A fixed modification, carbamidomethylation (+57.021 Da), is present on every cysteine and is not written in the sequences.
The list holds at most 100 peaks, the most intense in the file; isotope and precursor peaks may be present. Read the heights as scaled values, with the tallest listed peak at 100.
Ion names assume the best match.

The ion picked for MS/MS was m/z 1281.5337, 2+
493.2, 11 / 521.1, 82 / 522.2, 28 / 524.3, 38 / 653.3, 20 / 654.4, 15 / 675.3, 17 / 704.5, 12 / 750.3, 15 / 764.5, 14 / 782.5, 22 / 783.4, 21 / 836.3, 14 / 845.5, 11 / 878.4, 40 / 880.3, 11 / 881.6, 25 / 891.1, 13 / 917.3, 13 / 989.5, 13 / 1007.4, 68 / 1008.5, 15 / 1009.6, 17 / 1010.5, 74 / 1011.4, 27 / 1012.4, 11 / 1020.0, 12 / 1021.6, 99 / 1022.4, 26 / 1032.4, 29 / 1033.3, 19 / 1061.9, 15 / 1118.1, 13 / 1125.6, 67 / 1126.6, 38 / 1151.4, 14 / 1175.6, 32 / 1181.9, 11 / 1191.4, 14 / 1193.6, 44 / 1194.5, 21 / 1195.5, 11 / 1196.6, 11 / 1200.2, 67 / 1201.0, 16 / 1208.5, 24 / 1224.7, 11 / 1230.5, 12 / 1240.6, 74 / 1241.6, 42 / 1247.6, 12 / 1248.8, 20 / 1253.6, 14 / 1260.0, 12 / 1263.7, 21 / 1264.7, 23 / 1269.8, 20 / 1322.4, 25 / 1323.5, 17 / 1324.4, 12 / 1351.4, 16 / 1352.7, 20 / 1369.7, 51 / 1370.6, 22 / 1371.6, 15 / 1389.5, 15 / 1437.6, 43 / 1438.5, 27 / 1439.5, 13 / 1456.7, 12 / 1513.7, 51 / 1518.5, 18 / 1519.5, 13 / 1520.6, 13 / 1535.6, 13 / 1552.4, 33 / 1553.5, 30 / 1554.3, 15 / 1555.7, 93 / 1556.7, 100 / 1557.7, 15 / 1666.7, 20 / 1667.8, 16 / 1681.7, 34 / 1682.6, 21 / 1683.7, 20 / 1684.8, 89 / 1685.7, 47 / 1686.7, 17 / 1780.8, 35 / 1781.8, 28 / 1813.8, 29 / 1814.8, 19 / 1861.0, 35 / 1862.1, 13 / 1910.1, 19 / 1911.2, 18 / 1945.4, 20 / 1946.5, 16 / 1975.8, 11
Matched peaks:
| m/z | ion |
|---|---|
| 524.3 | y(4) |
| 653.3 | y(5) |
| 782.5 | y(6) |
| 881.6 | y(7) |
| 1010.5 | y(8) |
| 1125.6 | y(9) |
| 1240.6 | y(10) |
| 1369.7 | y(11) |
| 1555.7 | y(12) |
| 1684.8 | y(13) |
| 1813.8 | y(14) |
| 1021.6 | y(16)++ |
| 1200.2 | y(19)++ |
| 521.1 | b(4) |
| 878.4 | b(7) |
| 1007.4 | b(8) |
| 1193.6 | b(9) |
| 1322.4 | b(10) |
| 1437.6 | b(11) |
| 1681.7 | b(13) |
| 1780.8 | b(14) |
| 1352.7 | y(11)-NH3 |
| 1666.7 | y(13)-H2O |
| 989.5 | b(8)-H2O |
| 493.2 | a(4) |
| 522.2 | b(4) iso1 |
| 1008.5 | b(8) iso1 |
| 1011.4 | y(8) iso1 |
| 1126.6 | y(9) iso1 |
| 1194.5 | b(9) iso1 |
| 1241.6 | y(10) iso1 |
| 1323.5 | b(10) iso1 |
| 1370.6 | y(11) iso1 |
| 1438.5 | b(11) iso1 |
| 1556.7 | y(12) iso1 |
| 1682.6 | b(13) iso1 |
| 1685.7 | y(13) iso1 |
| 1781.8 | b(14) iso1 |
| 1814.8 | y(14) iso1 |
Match: YPMEPMEEWEDDEVEEYITK, confident
Modified residues: none | Chemical formula: C113H160N22O42S2 | Bond coverage: 13 of 19 | Observed mass: 2561.053 Da

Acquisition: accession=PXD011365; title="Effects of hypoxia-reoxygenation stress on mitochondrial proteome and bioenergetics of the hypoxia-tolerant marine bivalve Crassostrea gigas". The sample was obtained from Magallana gigas. Recorded for this sample: material: gill mitochondria; extract: phosphoprotein-enriched mitochondrial proteins. Digestion was done with trypsin. MS2 resolution: low (0.5 m/z tolerance).